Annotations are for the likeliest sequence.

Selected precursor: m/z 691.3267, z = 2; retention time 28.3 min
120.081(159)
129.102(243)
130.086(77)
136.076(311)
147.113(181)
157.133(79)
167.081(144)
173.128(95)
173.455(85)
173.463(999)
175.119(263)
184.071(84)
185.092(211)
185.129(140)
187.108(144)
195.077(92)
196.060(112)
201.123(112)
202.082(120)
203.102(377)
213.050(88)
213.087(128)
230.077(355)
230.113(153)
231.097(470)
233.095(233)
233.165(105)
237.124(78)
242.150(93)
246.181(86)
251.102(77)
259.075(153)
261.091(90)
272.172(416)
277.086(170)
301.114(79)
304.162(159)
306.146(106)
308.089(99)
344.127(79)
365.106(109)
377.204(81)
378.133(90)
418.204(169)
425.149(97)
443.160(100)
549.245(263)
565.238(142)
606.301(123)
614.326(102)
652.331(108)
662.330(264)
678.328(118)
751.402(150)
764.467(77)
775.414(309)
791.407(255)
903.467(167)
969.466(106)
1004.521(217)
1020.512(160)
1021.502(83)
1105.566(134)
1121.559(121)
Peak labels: 175.119 is y1 +R | 304.162 is y2 +E | 418.204 is y3 +N | 549.245 is y4 +M | 662.330 is y5 +I | 775.414 is y6 +L | 903.467 is y7 +Q | 1004.521 is y8 +T | 1105.566 is y9 +T | 277.086 is b2 +EM(+15.99) | 378.133 is b3 +T | 213.087 is b2-64 | 259.075 is b2-18
Best candidate: EM(+15.99)TTQLIMNER
P(correct): 99%
Elemental formula: C55H96N16O21S2
Mass error: +0.8 ppm
Cleavages seen: 9 of 10

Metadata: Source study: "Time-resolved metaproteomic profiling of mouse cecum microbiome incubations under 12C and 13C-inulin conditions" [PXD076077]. The proteins were cleaved with trypsin. Fragmentation was carried out by HCD, with Orbitrap Fusion as the instrument.